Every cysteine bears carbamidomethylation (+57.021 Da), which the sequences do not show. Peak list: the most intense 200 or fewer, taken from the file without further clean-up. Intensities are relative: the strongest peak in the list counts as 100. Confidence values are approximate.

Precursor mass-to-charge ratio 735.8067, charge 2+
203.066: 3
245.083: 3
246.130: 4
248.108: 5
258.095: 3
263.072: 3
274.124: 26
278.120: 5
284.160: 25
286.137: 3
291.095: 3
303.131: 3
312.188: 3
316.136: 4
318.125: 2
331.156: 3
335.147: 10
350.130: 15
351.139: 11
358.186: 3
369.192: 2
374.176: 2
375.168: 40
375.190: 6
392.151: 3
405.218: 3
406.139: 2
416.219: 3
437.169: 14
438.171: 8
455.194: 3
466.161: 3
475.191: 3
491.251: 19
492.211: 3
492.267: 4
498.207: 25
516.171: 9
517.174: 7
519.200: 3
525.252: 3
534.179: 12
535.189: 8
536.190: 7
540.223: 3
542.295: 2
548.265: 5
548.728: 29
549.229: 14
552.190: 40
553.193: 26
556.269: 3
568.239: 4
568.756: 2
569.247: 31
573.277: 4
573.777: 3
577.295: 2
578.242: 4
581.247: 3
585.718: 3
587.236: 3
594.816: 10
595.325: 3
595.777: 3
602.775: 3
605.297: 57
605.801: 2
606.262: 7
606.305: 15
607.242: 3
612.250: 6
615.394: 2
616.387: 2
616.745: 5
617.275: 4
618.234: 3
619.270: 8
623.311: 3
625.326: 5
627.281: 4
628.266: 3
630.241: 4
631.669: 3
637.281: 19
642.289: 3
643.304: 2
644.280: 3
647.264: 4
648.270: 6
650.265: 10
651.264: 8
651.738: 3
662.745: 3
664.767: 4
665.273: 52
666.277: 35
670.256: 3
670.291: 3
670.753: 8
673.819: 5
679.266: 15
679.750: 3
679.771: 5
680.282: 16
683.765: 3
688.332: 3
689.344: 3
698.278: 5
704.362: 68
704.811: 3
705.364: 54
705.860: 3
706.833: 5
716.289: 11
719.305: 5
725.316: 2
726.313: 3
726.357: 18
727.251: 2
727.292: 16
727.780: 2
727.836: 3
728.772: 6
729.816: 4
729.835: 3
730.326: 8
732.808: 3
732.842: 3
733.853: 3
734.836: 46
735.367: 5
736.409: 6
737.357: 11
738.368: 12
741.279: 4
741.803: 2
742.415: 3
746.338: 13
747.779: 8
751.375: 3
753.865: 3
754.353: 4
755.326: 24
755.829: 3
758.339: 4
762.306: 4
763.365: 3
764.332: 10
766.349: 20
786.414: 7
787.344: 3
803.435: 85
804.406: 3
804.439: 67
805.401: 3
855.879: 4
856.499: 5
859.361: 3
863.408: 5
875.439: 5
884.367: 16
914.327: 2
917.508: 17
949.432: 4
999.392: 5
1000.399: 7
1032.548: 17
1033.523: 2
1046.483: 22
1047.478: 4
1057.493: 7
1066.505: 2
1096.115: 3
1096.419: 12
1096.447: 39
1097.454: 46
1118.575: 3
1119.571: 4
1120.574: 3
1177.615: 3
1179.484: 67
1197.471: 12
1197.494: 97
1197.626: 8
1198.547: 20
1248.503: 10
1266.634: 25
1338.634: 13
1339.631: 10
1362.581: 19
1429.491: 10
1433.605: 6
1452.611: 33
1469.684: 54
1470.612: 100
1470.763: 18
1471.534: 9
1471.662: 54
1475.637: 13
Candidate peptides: {"ICTPDEWAYCR": 0.99}
Mods: only the fixed ones
Molecular formula: C63H91N17O20S2
Error: -5.4 ppm
Share of listed intensity explained: 28%
Bonds covered: 9 of 10
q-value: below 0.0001
Protein: Holo-[acyl-carrier-protein] synthase (acpS, B2URE8)
Location: 32-42
Order taken from the database: C10-R11
Matched peaks:
mz,ion
246.130,a2
274.124,b2
318.125,y2-NH3
335.147,y2
375.168,b3
498.207,y3
548.728,y8++
549.229,y8++ isotope
569.247,y4
670.256,y10-H2O++
670.753,y10-NH3++
679.266,y10++
679.771,y10++ isotope
698.278,b6-H2O
716.289,b6
727.292,precursor-NH3++
755.326,y5
762.306,internal-PDEWAY
884.367,y6
999.392,y7
1096.447,y8
1097.454,y8 isotope
1179.484,y9-H2O
1197.494,y9
1470.612,precursor
Probable co-eluting peptide: SDFSDIVVNSQTR (2+, m/z 734.35): b2 203.066, y4 491.251, b5 552.190, y5 605.297, b6 665.273, y6 704.362, y7 803.435, b8 863.408, y10 1118.575

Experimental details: Sample source (organism): Akkermansia muciniphila ATCC BAA-835. Experimental condition: strain: ATCC BAA-835; treatment: monoculture; medium: BHI base medium; material: cell pellet; time: 24 h. Proteins were subjected to digestion with trypsin. The instrument used was timsTOF Pro.